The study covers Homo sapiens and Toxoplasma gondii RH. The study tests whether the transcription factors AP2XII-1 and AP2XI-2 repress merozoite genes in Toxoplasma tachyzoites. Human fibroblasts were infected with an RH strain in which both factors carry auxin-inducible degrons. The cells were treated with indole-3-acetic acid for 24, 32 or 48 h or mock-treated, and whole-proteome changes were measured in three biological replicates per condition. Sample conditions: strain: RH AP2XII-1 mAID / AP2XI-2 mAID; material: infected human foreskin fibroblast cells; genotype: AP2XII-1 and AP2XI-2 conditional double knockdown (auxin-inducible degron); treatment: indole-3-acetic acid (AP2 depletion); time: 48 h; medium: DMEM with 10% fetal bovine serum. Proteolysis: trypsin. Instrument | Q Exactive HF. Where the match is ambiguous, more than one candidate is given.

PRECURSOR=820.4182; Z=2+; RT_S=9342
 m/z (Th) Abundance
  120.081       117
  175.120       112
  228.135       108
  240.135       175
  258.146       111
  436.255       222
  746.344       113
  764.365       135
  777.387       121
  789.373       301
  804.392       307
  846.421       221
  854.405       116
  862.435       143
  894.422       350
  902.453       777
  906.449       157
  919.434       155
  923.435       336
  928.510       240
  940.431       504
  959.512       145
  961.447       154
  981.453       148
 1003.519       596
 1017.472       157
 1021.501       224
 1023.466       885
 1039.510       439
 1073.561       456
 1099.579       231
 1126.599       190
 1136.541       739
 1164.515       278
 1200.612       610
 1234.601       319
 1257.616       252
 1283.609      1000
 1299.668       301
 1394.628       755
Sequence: VTGVFIEDDEVAFAK
How sure: fairly high, 90%
Other candidates: n/a
Modifications: none
Molecular formula: C75H114N16O25
Calculated mass: 1638.8141 Da
Cleavages seen: 6 of 14
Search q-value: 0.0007
Species: Toxoplasma gondii
Order taken from the database: V1-G3, D8-V11, A12-K15
Peak annotations: 436.26 = y4 | 894.42 = y8 | 1023.47 = y9 | 1136.54 = y10 | 1283.61 = y11 | 258.15 = b3 | 240.14 = b3-H2O | 1257.62 = b12-H2O | 120.08 = immonium F